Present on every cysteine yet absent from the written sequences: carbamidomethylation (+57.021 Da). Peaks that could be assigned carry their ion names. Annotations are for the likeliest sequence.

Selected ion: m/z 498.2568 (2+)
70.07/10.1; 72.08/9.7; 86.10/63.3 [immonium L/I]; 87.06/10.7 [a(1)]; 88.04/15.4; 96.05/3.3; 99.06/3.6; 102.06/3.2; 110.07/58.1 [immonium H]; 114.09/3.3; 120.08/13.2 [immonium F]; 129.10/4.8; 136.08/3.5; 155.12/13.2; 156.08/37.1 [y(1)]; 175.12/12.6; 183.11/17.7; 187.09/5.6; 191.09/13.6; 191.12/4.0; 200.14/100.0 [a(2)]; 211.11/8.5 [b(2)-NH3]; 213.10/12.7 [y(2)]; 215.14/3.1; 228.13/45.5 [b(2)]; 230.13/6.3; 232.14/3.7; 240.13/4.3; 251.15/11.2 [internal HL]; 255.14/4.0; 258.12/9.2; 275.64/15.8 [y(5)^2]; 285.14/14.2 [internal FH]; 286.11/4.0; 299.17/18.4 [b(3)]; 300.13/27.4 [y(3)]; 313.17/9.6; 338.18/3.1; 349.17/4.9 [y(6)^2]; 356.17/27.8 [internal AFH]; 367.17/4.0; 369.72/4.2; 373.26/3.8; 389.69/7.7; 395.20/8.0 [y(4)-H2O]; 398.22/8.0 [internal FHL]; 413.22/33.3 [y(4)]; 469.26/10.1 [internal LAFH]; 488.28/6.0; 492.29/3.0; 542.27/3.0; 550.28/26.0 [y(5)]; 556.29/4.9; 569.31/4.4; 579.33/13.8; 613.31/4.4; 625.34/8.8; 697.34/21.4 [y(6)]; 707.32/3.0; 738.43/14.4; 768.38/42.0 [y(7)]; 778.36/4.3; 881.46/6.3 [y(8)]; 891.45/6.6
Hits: {"NLAFHLSGH": "very strong, 99%"}
PTMs: none; Intensity explained: 70%; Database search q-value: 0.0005; From protein: Superoxide dismutase (sodF1, A0ABY3Z643); Species: Streptomyces rimosus; Cleavage: one end was not made by the enzyme; Stretches of unproven order: none

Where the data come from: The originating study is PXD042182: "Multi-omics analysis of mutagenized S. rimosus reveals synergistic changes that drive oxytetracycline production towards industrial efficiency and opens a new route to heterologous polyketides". Source species: Streptomyces rimosus subsp. rimosus. Sample details: material: cells. For digestion, trypsin was used. Spectra were acquired on Q Exactive HF. The software merged each recognised isotope cluster into one peak at charge 1.